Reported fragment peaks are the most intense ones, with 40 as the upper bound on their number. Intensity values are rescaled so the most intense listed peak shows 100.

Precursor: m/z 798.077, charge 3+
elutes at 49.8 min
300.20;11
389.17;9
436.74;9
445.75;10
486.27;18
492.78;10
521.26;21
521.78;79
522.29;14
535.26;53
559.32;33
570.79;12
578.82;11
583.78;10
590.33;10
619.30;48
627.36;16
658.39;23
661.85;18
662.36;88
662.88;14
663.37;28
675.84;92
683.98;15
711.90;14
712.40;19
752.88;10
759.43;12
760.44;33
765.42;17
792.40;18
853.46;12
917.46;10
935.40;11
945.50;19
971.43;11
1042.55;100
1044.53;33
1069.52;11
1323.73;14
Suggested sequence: PGRPLS(ph)PANVPALPGETVTSPVR
P(correct): 90%
Calculated monoisotopic mass: 2391.2312 Da | Backbone bonds with an ion: 10 of 22 | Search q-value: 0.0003 | From protein: MICAL-like protein 2 (MICALL2, Q8IY33) | Location: 707-729 | Observed mass: 2391.209 Da
Peak identities: [(436.74, "b9-H3PO4^2"), (486.27, "b10-H3PO4^2"), (521.78, "y10^2"), (535.26, "b10^2"), (559.32, "y5"), (583.78, "b11^2"), (590.33, "b6-H3PO4"), (619.30, "b12^2"), (658.39, "y6"), (662.36, "y13^2"), (675.84, "b13^2"), (711.90, "y14^2"), (712.40, "y14^2 isotope"), (752.88, "b15^2"), (759.43, "y7"), (765.42, "parent-H3PO4^3"), (792.40, "parent-NH3^3"), (917.46, "b18^2"), (945.50, "y9"), (1042.55, "y10"), (1069.52, "b10"), (1323.73, "y13")]

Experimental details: Source organism: Homo sapiens. Proteins were subjected to digestion with trypsin. Run on autoflex.